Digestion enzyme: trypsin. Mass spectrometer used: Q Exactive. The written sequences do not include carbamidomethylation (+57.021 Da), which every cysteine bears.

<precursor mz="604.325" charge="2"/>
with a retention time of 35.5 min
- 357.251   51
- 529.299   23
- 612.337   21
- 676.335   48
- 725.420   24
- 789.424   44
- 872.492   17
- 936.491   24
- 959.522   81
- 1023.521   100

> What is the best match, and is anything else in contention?
ALSFIM(+15.99)GDPIK (0.99)

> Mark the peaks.
357.251 y3; 529.299 y5; 612.337 y6-CH4SO; 676.335 y6; 725.420 y7-CH4SO; 789.424 y7; 872.492 y8-CH4SO; 936.491 y8; 959.522 y9-CH4SO; 1023.521 y9

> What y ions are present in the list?
y3, y5, y6, y7, y8 and y9.

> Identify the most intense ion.
m/z 1023.521 is assigned as y9, that is, the last 9 residues (SFIMGDPIK), charge 1+.